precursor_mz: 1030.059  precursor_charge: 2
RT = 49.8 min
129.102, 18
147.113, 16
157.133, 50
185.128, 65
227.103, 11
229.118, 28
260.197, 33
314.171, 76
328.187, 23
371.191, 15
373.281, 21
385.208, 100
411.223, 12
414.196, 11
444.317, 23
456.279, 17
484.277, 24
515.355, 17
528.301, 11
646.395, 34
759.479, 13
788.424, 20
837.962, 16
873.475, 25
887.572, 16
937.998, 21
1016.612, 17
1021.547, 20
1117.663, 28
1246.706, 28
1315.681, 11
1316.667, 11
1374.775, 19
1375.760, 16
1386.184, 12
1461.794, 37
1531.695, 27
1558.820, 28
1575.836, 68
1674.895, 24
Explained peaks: 385.208: b4; 314.171: b3; 1575.836: y14; 185.128: b2; 157.133: a2; 1461.794: y13; 646.395: y6; 260.197: y2; 1117.663: y10; 1246.706: y11; 1558.820: y14-NH3; 873.475: y16 2+; 484.277: b5; 1674.895: y15; 444.317: y4; 373.281: y3; 937.998: y17 2+; 788.424: y14 2+; 1021.547: prec-NH3 2+; 1374.775: y12; 129.102: y1-H2O; 1016.612: y9; 456.279: a5; 515.355: y5; 837.962: y15 2+; 887.572: y8; 147.113: y1; 759.479: y7; 414.196: EAVN internal
Proposed peptide: AIEAVNSQETEKLMAALLK
Conf.: very strong, 99%
Modifications: none; Calculated mass: 2058.1031 Da; Intensity explained: 83%; Bonds covered: 17 of 18; Residues whose order the peaks leave open: A1-I2

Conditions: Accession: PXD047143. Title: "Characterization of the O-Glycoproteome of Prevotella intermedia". Sample source (organism): Prevotella intermedia ATCC 25611 = DSM 20706. Experimental condition: strain: ATCC 25611. Enzyme: trypsin. Mass spectrometer used: Orbitrap Fusion Lumos.